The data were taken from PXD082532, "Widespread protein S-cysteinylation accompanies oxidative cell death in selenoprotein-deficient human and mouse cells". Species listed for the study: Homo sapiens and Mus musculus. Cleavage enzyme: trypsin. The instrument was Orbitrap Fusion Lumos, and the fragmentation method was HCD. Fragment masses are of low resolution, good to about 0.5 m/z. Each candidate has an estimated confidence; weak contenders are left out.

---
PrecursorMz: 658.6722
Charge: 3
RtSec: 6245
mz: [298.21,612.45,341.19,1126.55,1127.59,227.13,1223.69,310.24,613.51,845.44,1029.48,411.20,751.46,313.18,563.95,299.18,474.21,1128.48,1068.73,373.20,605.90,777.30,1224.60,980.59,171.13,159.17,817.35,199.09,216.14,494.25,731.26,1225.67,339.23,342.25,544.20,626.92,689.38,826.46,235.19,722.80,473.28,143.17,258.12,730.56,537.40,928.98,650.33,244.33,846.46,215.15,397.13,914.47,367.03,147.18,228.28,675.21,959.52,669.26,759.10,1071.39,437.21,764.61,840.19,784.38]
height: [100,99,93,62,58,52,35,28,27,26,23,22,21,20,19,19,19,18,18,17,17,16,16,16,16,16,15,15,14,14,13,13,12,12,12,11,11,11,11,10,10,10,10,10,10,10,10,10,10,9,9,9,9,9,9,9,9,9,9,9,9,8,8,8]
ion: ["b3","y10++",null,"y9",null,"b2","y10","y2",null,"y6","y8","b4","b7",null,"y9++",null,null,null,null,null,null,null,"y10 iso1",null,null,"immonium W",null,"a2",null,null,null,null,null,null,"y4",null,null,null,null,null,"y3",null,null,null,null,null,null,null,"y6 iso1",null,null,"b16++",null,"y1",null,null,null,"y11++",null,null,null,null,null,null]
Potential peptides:
* (+42.01)-LAALPENPPAIDWAYYK (prob. 0.85)
Mods: acetylation on the N-terminus | Elemental formula: C95H136N20O26 | Monoisotopic mass: 1972.9935 Da | Organism: Homo sapiens | Precursor neutral mass: 1972.995 Da | Stretches of unproven order: L1-A2, P5-E6, A10-I11, D12-W13